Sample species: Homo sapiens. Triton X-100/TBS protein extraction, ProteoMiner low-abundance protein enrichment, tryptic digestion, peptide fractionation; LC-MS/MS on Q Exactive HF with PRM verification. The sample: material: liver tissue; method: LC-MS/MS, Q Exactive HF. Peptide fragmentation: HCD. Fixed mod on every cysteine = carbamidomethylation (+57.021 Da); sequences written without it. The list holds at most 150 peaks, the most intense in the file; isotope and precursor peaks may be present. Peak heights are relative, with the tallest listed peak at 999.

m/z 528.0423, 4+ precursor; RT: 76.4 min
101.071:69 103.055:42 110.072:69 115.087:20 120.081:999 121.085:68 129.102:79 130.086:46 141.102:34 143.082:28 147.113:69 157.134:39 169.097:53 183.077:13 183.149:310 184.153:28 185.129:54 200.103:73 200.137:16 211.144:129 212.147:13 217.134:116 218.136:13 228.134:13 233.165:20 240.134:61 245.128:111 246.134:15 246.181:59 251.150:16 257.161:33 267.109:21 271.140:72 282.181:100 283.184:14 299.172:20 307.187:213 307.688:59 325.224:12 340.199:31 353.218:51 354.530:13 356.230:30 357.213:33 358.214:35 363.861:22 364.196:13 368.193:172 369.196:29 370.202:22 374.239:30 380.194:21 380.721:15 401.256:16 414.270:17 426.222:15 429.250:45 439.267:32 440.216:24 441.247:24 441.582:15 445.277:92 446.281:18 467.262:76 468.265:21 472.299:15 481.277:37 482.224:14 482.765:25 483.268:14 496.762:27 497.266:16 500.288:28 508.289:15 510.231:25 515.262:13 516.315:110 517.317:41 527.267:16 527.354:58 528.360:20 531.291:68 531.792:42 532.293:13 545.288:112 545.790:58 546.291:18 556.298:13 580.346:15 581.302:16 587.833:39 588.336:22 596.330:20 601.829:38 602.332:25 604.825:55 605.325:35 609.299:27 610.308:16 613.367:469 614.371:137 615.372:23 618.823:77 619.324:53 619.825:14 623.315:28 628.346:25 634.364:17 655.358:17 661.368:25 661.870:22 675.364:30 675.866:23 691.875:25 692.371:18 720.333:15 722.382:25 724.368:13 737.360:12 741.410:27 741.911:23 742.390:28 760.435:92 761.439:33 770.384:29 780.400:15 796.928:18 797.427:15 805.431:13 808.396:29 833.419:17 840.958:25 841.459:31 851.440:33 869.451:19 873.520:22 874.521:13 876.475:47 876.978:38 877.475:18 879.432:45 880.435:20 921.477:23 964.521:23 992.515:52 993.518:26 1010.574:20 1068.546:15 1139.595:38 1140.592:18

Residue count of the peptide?
Residue count: 19.

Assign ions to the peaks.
{"147.11": "y1", "246.18": "y2", "374.24": "y3", "445.28": "y4", "516.32": "y5", "613.37": "y6", "307.19": "y6²⁺", "760.44": "y7", "380.72": "y7²⁺", "873.52": "y8", "1010.57": "y9", "634.36": "y11²⁺", "691.88": "y12²⁺", "741.41": "y13²⁺", "840.96": "y15²⁺", "876.48": "y16²⁺", "245.13": "b2", "358.21": "b3", "429.25": "b4", "500.29": "b5", "628.35": "b6", "618.82": "b11²⁺", "675.36": "b12²⁺", "129.10": "y1-H2O", "130.09": "y1-NH3", "356.23": "y3-H2O", "357.21": "y3-NH3", "796.93": "y14-NH3²⁺", "340.20": "b3-H2O", "217.13": "a2", "401.26": "a4", "115.09": "internal AA-CO", "141.10": "internal PA-CO", "143.08": "internal AA", "157.13": "internal IA-CO", "169.10": "internal PA", "183.15": "internal PI-CO", "185.13": "internal IA", "200.10": "internal AQ", "200.14": "internal QV-CO", "211.14": "internal PI", "228.13": "internal QV", "240.13": "internal PAA", "251.15": "internal HL", "267.11": "internal EH", "271.14": "internal AAQ", "282.18": "internal PIA", "299.17": "internal AQV", "353.22": "internal PIAA", "368.19": "internal PAAQ", "380.19": "internal EHL", "467.26": "internal PAAQV", "481.28": "internal PIAAQ", "508.29": "internal KEHL", "510.23": "internal DKEH", "580.35": "internal PIAAQV", "101.07": "Q immonium", "110.07": "H immonium", "120.08": "F immonium", "121.09": "F immonium iso1", "184.15": "internal PI-CO iso1", "212.15": "internal PI iso1", "218.14": "a2 iso1", "246.13": "b2 iso1", "283.18": "internal PIA iso1", "307.69": "y6²⁺ iso1", "369.20": "internal PAAQ iso1", "446.28": "y4 iso1", "468.27": "internal PAAQV iso1", "517.32": "y5 iso1", "614.37": "y6 iso1", "615.37": "y6 iso2", "619.32": "b11²⁺ iso1", "619.83": "b11²⁺ iso2", "675.87": "b12²⁺ iso1", "692.37": "y12²⁺ iso1", "741.91": "y13²⁺ iso1", "761.44": "y7 iso1", "797.43": "y14-NH3²⁺ iso1", "841.46": "y15²⁺ iso1", "874.52": "y8 iso1", "876.98": "y16²⁺ iso1", "877.48": "y16²⁺ iso2"}

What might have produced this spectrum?
FPIAAQVDKEHLFPAAQVK (prob. 99%)

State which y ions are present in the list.
y1, y2, y3, y4, y5, y6, y7, y8, y9, y11, y12, y13, y15 and y16.